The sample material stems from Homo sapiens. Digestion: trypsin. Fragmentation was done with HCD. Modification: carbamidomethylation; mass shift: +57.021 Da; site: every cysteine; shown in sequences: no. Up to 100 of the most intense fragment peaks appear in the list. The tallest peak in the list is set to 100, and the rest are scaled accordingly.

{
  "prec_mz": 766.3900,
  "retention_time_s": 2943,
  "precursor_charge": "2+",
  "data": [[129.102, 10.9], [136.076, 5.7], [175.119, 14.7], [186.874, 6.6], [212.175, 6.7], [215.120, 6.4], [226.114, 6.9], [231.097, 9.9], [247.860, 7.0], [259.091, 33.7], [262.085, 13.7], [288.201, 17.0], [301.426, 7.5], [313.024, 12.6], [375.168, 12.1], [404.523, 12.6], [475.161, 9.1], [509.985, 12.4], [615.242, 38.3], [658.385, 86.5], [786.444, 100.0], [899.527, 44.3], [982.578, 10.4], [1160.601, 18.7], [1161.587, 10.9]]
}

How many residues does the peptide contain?
Residue count: 13.

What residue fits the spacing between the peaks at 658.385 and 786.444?
It works out to 128.059, which fits glutamine (Q) (residue mass 128.059).

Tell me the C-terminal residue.
R, that is, arginine.

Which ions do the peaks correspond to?
y1 +R at 175.119, y2 +L at 288.201, y6 at 658.385, y7 +Q at 786.444, y8 +I at 899.527, y10 +NM(+15.99) at 1160.601, b2 +EE at 259.091, b5-18 at 615.242, a2 at 231.097, int. NM(+15.99) at 262.085, int. LNM(+15.99) at 375.168

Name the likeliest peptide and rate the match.
EELNM(+15.99)IQGALELR (very strong)